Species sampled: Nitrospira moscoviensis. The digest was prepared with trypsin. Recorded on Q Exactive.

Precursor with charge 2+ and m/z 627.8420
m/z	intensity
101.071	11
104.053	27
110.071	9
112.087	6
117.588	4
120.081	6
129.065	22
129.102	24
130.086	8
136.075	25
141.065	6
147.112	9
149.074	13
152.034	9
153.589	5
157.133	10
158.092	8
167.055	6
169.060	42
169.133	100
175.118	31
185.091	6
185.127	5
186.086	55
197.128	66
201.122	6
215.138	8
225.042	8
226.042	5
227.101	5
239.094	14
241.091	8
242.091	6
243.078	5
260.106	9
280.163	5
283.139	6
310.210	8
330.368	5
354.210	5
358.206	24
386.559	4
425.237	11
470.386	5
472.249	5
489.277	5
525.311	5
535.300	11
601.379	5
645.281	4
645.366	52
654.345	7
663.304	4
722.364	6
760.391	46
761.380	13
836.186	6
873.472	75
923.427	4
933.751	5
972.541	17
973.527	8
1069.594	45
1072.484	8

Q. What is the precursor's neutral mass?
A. 1253.669 Da, where the mass equals 2 times (m/z − 1.00728).

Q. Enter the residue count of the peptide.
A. It has 12 residues.

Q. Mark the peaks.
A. 175.118 [y1 +R]; 489.277 [y4 +NSL]; 645.366 [y6 +GV]; 760.391 [y7 +D]; 873.472 [y8 +L]; 972.541 [y9 +V]; 1069.594 [y10 +P]; 535.300 [y10 2+]; 186.086 [b2 +GQ]; 283.139 [b3 +P]; 358.206 [y3-NH3]; 472.249 [y4-NH3]; 169.060 [b2-NH3]; 158.092 [a2]; 169.133 [PV-CO internal]; 197.128 [PV internal]; 201.122 [SL internal]; 310.210 [PVL internal]; 425.237 [PVLD internal]; 101.071 [immonium Q]; 112.087 [immonium R-NH3]

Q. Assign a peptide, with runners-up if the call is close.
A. {"GQPVLDGVNSLR": "99%"}

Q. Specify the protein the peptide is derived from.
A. Uncharacterized protein (NITMOv2_3298, A0A0K2GFG2), residues 156 to 167.

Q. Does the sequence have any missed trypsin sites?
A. No.

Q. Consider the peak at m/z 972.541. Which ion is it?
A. m/z 972.541 = y9; the last 9 residues (VLDGVNSLR), charge 1+.